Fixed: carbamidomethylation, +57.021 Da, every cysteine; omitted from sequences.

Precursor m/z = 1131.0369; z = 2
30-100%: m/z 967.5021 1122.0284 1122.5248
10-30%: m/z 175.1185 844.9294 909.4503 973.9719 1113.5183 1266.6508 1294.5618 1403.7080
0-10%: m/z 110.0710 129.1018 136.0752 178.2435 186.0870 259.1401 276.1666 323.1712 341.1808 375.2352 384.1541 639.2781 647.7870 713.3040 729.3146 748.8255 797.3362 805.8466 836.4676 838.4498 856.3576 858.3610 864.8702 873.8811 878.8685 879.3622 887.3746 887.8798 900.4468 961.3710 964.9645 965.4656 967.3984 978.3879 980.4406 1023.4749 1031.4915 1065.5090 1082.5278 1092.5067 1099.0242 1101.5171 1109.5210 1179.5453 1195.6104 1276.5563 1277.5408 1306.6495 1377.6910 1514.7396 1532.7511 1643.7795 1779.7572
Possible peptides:
  QADEEREHALDMANYLVTR - 99%
Mass error: +2.2 ppm | Backbone bonds with an ion: 17 of 18 | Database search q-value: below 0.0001 | Observed mass: 2260.059 Da | Residues the ladder does not order: Q1-A2
Peak labels:
  110.0710 immonium H
  136.0752 immonium Y
  175.1185 y1
  186.0870 internal AN
  259.1401 y2-NH3
  276.1666 y2
  375.2352 y3
  639.2781 b11-NH3 2+
  647.7870 b11 2+
  713.3040 b12 2+
  729.3146 b6
  748.8255 b13 2+
  797.3362 b14-NH3 2+
  805.8466 b14 2+
  836.4676 y7
  844.9294 y14 2+
  858.3610 b7
  878.8685 b15-NH3 2+
  879.3622 b15-NH3 2+ isotope
  887.3746 b15 2+
  887.8798 b15 2+ isotope
  900.4468 y15-H2O 2+
  909.4503 y15 2+
  964.9645 y16-H2O 2+
  965.4656 y16-NH3 2+
  967.5021 y8
  973.9719 y16 2+
  978.3879 b8-NH3
  1031.4915 y17 2+
  1065.5090 y9-NH3
  1082.5278 y9
  1122.0284 precursor-H2O 2+
  1122.5248 precursor-NH3 2+
  1179.5453 b10
  1195.6104 y10
  1266.6508 y11
  1276.5563 b11-H2O
  1277.5408 b11-NH3
  1294.5618 b11
  1403.7080 y12
  1514.7396 y13-H2O
  1532.7511 y13

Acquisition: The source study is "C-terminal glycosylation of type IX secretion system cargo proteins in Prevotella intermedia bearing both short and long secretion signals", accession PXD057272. The sample is from Prevotella intermedia ATCC 25611 = DSM 20706. Recorded for this sample: strain: ATCC 25611; medium: brain-heart infusion and tryptic soy broth with hemin, vitamin K and cysteine; time: 24 h growth. The digesting enzyme was trypsin. Spectra were acquired on Orbitrap Fusion Lumos.